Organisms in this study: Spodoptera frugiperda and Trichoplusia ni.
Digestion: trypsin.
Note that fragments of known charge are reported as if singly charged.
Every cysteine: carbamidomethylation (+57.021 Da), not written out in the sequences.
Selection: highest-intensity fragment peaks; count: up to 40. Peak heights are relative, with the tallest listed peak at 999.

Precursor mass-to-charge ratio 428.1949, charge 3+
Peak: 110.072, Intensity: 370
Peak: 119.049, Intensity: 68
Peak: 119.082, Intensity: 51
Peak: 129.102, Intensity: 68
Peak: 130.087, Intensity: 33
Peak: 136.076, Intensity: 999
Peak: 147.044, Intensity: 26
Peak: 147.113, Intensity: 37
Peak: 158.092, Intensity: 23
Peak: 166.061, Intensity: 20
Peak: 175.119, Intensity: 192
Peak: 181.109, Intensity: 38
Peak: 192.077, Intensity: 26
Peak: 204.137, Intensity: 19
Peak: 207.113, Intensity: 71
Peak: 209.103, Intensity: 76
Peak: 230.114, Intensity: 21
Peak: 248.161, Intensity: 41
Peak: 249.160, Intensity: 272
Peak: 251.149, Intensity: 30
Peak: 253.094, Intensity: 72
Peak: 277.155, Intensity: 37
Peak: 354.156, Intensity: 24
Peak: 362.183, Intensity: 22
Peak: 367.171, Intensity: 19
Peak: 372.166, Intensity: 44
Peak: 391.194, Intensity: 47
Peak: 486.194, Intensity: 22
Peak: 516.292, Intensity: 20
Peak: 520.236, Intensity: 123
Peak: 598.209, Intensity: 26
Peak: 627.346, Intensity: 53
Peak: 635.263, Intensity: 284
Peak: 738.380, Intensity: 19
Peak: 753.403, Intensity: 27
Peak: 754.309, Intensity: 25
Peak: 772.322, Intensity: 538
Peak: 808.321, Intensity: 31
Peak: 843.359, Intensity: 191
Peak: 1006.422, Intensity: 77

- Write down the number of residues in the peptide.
  It contains 10 residues.

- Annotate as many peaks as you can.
  Imm-Y (136.076), y6 (772.322), Imm-H (110.072), y5 (635.263), a2 (249.160), y1 (175.119), y7 (843.359), y4 (520.236), y8 (1006.422), int AH (209.103), int HD (253.094), y3 (391.194), int YAH (372.166), int AH-CO (181.109), b2 (277.155), y6-H2O (754.309), y1-NH3 (158.092)

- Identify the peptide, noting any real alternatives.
  * YIYAHDETDR: 99%

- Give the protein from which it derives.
  Eukaryotic translation initiation factor 3 subunit C (LOC118274724, A0A2H1V5U3, Spodoptera frugiperda), residues 518 to 527; it is shared, with other genes numbering 1.

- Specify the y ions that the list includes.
  y1, y3, y4, y5, y6, y7 and y8.

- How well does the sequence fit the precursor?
  Compared with the calculated m/z (428.1948), the error amounts to +0.2 ppm.